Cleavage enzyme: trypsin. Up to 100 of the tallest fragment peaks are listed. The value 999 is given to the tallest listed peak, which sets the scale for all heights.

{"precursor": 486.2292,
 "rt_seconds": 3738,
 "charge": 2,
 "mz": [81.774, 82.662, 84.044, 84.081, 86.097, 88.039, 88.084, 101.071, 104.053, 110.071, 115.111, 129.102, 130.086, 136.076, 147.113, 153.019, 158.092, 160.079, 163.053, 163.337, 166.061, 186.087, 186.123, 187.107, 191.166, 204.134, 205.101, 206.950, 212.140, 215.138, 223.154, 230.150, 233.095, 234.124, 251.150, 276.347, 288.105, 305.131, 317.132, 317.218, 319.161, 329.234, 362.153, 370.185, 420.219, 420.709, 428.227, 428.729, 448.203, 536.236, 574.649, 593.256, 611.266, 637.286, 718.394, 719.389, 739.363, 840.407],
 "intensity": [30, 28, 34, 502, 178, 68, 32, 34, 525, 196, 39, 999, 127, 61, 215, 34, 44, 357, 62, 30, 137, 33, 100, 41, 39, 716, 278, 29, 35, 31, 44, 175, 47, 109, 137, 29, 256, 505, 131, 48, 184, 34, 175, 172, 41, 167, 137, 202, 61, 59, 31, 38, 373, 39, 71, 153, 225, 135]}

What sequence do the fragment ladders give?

Precursor m/z 486.2292 at 2+ works out to 970.444 Da neutral mass.

For the y series, read from the C-terminus and start from water plus a proton (19.018):
y1 147.113: +128.095 = K
y2 204.134: +57.021 = G
y3 319.161: +115.027 = D
y4 448.203: +129.042 = E
y5 611.266: +163.063 = Y
y6 739.363: +128.097 = K
y7 840.407: +101.044 = T
Last y ion to MH+: 131.04 = M

The matched peptide reads MTKYEDGK and has a calculated mass of 970.443 Da.

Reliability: high
Peak identities:
- E-H2O immonium, 84.044
- K-NH3 immonium, 84.081
- D immonium, 88.039
- M immonium, 104.053
- y1-H2O, 129.102
- y1-NH3, 130.086
- Y immonium, 136.076
- y1, 147.113
- y2-H2O, 186.123
- y2-NH3, 187.107
- y2, 204.134
- a2, 205.101
- b2, 233.095
- y3, 319.161
- y6²⁺, 370.185
- y7²⁺, 420.709
- y4, 448.203
- internal KYED, 536.236
- y5-H2O, 593.256
- y5, 611.266
- y6, 739.363
- y7, 840.407